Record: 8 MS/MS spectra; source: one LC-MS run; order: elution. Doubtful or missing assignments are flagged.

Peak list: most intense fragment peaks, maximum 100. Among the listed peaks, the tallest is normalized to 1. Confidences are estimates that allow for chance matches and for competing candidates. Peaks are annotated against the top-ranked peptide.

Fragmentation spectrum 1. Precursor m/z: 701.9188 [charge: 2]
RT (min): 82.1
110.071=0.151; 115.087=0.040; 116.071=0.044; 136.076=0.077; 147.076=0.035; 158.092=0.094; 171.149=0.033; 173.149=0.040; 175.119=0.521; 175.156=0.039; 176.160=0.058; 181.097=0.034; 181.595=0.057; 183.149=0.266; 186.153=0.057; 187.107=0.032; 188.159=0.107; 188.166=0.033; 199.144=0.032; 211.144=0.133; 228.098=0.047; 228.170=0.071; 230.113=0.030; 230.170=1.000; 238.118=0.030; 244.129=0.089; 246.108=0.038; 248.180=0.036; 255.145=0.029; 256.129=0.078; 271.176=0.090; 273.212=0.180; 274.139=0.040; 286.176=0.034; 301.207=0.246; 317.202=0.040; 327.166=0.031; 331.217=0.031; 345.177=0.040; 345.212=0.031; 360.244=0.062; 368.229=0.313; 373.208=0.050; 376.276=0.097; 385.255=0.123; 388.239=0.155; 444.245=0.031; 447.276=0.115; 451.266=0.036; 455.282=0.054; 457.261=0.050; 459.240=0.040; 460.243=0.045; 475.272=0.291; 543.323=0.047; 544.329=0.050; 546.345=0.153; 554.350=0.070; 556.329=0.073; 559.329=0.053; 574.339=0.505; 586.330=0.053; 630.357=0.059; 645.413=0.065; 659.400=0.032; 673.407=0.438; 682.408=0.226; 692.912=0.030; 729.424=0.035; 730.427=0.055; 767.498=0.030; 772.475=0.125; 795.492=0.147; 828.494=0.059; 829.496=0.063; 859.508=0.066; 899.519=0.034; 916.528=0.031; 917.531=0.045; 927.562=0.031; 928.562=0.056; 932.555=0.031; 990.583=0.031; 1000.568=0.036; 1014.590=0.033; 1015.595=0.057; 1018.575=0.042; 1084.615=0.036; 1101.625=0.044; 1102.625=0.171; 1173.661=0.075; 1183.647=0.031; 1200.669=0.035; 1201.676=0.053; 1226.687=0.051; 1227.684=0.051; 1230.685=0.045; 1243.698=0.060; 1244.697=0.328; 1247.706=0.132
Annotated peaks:
230.170 → cleaved tag
175.119 → y1
574.339 → b4
673.407 → b5
368.229 → y3-NH3
475.272 → b3
183.149 → internal PI-CO
301.207 → b1
273.212 → a1
1102.625 → y11 isotope
388.239 → b2
546.345 → a4
211.144 → internal PI
772.475 → b6
385.255 → y3
447.276 → a3
158.092 → y1-NH3
271.176 → y2-NH3
244.129 → internal VSG
256.129 → internal GTP
556.329 → b4-H2O
859.508 → b7
645.413 → a5
829.496 → y8 isotope
360.244 → a2
828.494 → y8
630.357 → y6
1015.595 → y10 isotope
928.562 → y9 isotope
730.427 → y7 isotope
455.282 → y9-H2O++
457.261 → b3-H2O
544.329 → y5 isotope
373.208 → internal SSVV
228.098 → internal SGT-H2O
543.323 → y5
917.531 → b8 isotope
1101.625 → y11
345.177 → internal VSGT
274.139 → internal SSV
246.108 → internal SGT
729.424 → y7
286.176 → internal SVV
171.149 → internal VV-CO
1014.590 → y10
199.144 → internal VV
187.107 → internal SV
927.562 → y9
916.528 → b8
238.118 → internal GTP-H2O
Best candidate: (tmt)-ASSVVVSGTPIR at M+1 (90%)

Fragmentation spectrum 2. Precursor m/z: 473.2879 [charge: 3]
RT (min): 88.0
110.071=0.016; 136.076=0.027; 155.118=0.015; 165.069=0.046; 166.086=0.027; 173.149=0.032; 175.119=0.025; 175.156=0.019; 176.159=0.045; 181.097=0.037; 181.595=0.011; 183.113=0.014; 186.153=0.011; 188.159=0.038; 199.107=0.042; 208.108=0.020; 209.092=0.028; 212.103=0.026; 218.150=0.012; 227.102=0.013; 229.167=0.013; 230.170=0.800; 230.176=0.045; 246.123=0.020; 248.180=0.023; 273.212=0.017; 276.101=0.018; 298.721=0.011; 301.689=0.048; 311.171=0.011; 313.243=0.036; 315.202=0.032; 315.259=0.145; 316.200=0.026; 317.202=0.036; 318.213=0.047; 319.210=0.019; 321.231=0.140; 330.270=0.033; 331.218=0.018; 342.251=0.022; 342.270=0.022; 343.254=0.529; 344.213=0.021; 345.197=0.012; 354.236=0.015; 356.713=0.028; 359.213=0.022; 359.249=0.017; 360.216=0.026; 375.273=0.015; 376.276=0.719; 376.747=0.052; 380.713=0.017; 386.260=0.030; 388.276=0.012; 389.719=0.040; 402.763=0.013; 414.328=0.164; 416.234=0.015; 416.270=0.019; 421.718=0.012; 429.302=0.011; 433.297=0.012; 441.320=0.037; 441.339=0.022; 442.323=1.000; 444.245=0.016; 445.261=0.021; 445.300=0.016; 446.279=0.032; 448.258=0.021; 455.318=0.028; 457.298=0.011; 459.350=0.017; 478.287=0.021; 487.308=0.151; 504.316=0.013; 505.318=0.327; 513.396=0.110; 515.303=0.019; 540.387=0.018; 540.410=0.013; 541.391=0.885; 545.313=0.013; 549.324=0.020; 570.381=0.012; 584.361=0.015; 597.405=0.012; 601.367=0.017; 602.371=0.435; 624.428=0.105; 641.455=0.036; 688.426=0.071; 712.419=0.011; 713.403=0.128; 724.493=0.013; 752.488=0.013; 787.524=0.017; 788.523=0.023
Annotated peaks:
442.323 → b2
541.391 → b3
230.170 → cleaved tag
376.276 → y1
343.254 → b1
602.371 → y3
505.318 → y2
414.328 → a2
487.308 → y2-H2O
315.259 → a1
713.403 → y4-NH3
513.396 → a3
624.428 → b4-CH4SO
688.426 → b4
301.689 → y3++
199.107 → internal PE-CO
356.713 → y4-H2O++
209.092 → internal PE-H2O
276.101 → internal M(ox)Q
359.249 → y1-NH3
584.361 → y3-H2O
752.488 → b5-CH4SO
227.102 → internal PE
712.419 → y4-H2O
Best candidate: (tmt)-LVVM(ox)QPEK(tmt) (99%)

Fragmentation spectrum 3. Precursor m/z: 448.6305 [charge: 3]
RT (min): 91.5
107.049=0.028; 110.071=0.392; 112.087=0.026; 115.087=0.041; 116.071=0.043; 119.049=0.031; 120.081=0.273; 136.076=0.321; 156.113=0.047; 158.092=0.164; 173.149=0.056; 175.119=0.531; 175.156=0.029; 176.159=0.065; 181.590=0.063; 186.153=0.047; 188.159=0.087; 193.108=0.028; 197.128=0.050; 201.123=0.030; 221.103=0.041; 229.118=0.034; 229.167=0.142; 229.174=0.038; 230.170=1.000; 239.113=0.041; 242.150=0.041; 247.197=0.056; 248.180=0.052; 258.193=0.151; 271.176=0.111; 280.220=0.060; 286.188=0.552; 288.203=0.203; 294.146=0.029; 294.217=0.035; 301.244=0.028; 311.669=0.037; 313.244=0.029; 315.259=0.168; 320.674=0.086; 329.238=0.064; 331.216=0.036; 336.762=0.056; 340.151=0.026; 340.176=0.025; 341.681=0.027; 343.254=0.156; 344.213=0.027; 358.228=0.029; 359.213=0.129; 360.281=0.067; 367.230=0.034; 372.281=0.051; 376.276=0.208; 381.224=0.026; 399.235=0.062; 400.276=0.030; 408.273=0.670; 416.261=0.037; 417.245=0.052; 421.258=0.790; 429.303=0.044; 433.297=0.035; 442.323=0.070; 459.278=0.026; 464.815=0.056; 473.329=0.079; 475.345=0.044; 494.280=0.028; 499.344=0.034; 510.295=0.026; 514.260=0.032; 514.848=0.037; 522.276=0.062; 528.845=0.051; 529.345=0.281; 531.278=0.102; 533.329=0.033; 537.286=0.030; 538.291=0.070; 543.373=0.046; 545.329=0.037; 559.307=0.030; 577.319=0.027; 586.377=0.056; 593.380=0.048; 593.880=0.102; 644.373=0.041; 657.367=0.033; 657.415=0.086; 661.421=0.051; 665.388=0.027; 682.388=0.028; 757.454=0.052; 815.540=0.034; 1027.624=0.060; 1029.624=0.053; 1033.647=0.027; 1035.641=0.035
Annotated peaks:
230.170 → cleaved tag
408.273 → b3++
175.119 → y1
529.345 → y4
288.203 → y2
158.092 → y1-NH3
271.176 → y2-NH3
399.235 → y3-NH3
464.815 → b4++
757.454 → y6
528.845 → b5++
644.373 → y5
416.261 → y3
294.217 → b1++
815.540 → b3
112.087 → immonium R-NH3
Best candidate: (tmt)-K(tmt)LDIQLR (95%)

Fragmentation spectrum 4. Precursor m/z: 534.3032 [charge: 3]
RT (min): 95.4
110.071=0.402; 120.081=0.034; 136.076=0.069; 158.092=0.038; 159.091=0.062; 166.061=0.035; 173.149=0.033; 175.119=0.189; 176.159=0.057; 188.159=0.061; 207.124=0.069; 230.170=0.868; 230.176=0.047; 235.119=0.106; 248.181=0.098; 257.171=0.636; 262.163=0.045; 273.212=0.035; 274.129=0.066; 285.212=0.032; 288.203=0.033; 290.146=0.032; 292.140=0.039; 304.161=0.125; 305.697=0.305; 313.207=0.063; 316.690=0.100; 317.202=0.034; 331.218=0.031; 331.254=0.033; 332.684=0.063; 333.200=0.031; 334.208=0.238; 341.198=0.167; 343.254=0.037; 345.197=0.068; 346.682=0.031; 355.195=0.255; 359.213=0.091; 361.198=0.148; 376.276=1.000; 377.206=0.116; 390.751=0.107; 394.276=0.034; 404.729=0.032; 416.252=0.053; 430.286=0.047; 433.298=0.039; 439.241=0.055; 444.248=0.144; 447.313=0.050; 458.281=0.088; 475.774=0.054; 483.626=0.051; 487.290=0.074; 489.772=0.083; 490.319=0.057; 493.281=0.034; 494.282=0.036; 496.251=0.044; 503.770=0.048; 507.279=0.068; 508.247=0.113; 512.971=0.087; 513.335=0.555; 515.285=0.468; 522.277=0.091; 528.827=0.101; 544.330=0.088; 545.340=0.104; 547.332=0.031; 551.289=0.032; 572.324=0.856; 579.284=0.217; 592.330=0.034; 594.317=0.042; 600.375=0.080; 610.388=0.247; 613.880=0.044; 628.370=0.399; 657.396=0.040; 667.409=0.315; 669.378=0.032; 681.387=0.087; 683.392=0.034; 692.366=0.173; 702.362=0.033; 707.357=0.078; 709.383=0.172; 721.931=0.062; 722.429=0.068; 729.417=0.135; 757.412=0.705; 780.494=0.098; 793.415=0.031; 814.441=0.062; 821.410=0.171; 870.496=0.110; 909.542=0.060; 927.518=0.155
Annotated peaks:
376.276 → y1
230.170 → cleaved tag
757.412 → b5-CH4SO
257.171 → y2++
513.335 → y2
515.285 → b3-CH4SO
110.071 → immonium H
628.370 → b4-CH4SO
667.409 → y4
305.697 → y3++
610.388 → y3
334.208 → y4++
579.284 → b3
692.366 → b4
821.410 → b5
927.518 → b7-CH4SO
444.248 → b2-CH4SO
377.206 → b1
508.247 → b2
870.496 → b6-CH4SO
390.751 → y5++
780.494 → y5
512.971 → p-CH4SO+++
909.542 → y6
292.140 → internal GPH
551.289 → a3
547.332 → y8++
793.415 → a5
Best candidate: (tmt)-M(ox)MALELGPHK(tmt) (95%)

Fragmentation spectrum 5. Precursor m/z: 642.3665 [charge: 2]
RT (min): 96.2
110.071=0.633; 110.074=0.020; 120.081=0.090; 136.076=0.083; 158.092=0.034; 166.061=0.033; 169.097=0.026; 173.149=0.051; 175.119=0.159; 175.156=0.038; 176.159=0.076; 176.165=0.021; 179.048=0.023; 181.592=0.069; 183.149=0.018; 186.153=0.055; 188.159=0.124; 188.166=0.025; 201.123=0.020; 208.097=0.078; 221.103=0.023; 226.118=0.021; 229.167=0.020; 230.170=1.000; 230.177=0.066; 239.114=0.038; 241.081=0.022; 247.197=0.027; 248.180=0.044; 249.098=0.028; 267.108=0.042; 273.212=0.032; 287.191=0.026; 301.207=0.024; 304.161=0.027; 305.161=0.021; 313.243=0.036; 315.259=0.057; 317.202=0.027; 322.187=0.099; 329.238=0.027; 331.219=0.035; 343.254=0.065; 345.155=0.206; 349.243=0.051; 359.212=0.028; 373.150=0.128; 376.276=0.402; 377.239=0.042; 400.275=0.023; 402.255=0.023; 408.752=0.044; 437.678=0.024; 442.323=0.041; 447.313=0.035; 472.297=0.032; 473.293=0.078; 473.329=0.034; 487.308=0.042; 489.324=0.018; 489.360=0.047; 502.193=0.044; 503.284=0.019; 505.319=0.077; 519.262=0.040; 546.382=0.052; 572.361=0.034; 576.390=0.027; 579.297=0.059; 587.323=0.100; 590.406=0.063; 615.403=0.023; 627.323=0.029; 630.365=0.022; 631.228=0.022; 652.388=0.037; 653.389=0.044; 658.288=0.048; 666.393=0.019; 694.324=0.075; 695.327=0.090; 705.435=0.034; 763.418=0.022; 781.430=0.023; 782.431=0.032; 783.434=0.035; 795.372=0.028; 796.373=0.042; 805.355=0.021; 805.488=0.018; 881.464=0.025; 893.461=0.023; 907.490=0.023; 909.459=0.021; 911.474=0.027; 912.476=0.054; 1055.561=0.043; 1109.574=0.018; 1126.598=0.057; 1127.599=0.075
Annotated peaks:
230.170 → cleaved tag
376.276 → y1
120.081 → immonium F
694.324 → b4
590.406 → y3
579.297 → b3
349.243 → a1
489.360 → y2
377.239 → b1
705.435 → y4
795.372 → b5
907.490 → y6
Best candidate: (tmt)-FSDDTLK(tmt) (50%); else other (50%)

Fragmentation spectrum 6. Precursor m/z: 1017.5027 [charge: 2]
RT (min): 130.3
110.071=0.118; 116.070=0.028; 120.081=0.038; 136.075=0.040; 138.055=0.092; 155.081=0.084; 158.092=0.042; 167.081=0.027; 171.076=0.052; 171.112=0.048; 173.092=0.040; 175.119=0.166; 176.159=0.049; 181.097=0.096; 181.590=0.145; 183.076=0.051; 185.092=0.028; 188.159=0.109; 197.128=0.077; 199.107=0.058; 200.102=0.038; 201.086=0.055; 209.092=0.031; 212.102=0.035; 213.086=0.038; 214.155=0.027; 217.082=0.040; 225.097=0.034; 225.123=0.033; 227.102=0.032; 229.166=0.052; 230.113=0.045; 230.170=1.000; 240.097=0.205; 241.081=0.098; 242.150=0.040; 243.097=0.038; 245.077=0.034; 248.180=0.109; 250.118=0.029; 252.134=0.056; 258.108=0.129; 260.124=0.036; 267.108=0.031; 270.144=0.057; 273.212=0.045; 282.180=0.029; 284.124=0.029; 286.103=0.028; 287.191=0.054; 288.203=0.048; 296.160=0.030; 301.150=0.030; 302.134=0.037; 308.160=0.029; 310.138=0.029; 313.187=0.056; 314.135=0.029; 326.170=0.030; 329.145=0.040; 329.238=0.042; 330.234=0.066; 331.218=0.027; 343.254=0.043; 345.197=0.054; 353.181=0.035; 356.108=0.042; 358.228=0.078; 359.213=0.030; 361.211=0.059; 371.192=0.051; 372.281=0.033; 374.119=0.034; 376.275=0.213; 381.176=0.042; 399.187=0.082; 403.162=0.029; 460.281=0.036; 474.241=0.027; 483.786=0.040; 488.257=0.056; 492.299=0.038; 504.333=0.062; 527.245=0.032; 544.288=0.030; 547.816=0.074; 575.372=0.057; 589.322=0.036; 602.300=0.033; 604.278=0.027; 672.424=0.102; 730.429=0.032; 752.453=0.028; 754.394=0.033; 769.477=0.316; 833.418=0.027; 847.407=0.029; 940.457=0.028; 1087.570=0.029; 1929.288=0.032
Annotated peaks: no ion series assigned
Best candidate: not identified

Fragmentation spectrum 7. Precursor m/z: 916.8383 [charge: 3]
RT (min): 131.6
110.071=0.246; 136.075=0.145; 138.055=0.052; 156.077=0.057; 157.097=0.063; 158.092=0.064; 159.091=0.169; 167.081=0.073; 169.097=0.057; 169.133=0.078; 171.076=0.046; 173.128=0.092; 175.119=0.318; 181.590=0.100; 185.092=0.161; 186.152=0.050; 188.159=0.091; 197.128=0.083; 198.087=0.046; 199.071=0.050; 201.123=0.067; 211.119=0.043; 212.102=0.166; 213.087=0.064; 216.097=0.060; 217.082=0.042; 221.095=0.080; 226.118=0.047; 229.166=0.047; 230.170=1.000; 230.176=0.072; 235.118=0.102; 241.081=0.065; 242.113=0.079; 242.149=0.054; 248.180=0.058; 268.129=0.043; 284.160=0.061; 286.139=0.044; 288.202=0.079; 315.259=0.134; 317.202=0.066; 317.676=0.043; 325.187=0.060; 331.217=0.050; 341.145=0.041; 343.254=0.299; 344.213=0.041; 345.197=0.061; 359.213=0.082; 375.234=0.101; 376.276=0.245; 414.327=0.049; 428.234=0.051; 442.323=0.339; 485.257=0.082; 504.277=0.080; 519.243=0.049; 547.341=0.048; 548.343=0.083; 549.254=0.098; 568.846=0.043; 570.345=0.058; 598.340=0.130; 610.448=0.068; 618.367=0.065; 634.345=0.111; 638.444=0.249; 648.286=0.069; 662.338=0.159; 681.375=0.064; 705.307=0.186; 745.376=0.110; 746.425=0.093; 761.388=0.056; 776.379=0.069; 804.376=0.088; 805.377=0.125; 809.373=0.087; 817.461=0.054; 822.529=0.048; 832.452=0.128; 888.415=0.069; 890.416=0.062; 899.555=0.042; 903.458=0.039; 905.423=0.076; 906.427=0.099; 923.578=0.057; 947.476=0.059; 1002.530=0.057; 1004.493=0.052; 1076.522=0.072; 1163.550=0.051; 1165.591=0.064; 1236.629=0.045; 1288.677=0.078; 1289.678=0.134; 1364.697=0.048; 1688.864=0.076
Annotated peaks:
230.170 → cleaved tag
442.323 → b2
175.119 → y1
343.254 → b1
638.444 → b4
110.071 → immonium H
136.075 → immonium Y
315.259 → a1
1688.864 → y15
610.448 → a4
158.092 → y1-NH3
1165.591 → y10
284.160 → internal VPS
325.187 → internal PNL
570.345 → b9-H2O++
1002.530 → y9
923.578 → b7
761.388 → y7
414.327 → a2
822.529 → b6
1364.697 → y12
1236.629 → y11
286.139 → internal PST
268.129 → internal PST-H2O
Best candidate: (tmt)-LVPVPSTHPNLQAYLQGNTQVSR (99%)
Another precursor seems to contribute: (tmt)-C(cam)EEGVTVTTPSMSGTGSYLALPALTNTHHELR, charge 4, m/z 915.46; its peaks: y2 288.202, b2 519.243, b3 648.286, b4 705.307, b5 804.376, b6 905.423, b7 1004.493, y11 1288.677

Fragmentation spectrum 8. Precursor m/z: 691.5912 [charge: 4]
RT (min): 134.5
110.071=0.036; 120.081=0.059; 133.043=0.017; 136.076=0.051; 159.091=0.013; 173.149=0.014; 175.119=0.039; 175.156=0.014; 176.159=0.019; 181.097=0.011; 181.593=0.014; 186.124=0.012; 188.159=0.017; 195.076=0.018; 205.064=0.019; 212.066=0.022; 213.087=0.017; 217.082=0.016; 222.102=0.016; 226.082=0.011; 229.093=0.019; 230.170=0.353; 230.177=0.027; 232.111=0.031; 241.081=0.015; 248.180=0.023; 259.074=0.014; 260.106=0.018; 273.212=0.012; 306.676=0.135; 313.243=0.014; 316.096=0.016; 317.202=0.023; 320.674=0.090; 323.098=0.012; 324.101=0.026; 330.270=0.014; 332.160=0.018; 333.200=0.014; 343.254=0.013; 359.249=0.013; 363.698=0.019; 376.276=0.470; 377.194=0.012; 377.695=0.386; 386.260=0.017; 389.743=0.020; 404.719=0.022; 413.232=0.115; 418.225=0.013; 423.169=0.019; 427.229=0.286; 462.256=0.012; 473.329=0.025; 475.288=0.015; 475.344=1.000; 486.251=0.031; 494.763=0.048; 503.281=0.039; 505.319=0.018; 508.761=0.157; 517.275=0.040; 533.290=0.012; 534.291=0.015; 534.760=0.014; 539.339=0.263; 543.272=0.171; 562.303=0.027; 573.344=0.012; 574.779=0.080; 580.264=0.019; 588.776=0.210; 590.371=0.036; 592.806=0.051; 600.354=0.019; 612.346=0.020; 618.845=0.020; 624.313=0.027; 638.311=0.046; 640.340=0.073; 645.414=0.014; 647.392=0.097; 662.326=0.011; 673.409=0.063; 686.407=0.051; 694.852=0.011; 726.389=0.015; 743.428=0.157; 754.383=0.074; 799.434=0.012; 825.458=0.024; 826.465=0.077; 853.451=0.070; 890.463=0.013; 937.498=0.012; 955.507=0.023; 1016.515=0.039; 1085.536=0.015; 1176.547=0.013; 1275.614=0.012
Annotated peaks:
376.276 → y1
377.695 → b4++
230.170 → cleaved tag
427.229 → b5++
539.339 → y2
588.776 → b7++
743.428 → y4
508.761 → b6++
320.674 → b3++
826.465 → y5-CH4SO
754.383 → b4
640.340 → b3
853.451 → b5
120.081 → immonium F
136.076 → immonium Y
686.407 → y3
638.311 → b8++
1016.515 → b6
503.281 → b2
110.071 → immonium H
232.111 → internal C(cam)V-CO
324.101 → internal YC(cam)
825.458 → a5
955.507 → y6-CH4SO
317.202 → b1
612.346 → a3
423.169 → internal VYC(cam)
205.064 → internal M(ox)G
229.093 → internal NN
580.264 → b7-NH3++
260.106 → internal C(cam)V
133.043 → immonium C(cam)
475.288 → a2
726.389 → a4
890.463 → y5
159.091 → immonium W
418.225 → b5-H2O++
1176.547 → b7
359.249 → y1-NH3
1275.614 → b8
694.852 → b9++
Best candidate: (tmt)-SWHNVYC(cam)VINNQEM(ox)GFYK(tmt) (99%)

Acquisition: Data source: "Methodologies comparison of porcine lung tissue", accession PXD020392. Taxon: Sus scrofa domesticus. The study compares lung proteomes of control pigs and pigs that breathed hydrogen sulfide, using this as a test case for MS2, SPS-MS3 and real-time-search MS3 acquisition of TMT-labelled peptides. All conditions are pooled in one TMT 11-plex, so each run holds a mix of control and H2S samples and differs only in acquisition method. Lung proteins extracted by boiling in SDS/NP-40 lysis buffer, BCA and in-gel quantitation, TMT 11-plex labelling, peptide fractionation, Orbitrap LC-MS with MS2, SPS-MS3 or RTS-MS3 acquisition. Protease: trypsin. The measurements used Orbitrap Fusion Lumos as the mass spectrometer and HCD for fragmentation.